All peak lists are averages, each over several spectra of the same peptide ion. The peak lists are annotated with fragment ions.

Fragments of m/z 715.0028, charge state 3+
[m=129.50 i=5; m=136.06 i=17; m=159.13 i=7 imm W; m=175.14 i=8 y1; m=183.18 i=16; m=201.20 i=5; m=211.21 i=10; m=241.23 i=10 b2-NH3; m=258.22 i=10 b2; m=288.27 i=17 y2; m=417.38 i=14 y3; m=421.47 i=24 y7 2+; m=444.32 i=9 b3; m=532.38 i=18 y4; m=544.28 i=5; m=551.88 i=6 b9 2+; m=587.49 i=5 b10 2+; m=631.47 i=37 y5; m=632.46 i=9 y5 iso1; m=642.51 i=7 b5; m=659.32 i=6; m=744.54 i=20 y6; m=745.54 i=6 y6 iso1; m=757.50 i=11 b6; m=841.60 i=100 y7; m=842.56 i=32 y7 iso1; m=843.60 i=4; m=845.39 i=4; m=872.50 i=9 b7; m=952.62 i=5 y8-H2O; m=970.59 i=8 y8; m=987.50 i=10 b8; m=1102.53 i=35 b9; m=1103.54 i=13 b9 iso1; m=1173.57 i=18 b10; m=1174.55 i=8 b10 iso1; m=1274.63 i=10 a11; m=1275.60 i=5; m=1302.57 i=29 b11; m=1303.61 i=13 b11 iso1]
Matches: {"TRWPTDDDDAEPLVDEIR": 0.99}
PTMs: none; Cleavages seen: 15 of 17; Protein's organism: Zea mays; Order not fixed by the main ion series: T1-R2, P4-T5

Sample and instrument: Source organism: Zea mays. Fragmentation | HCD. Fragment masses are of low resolution, good to about 0.5 m/z.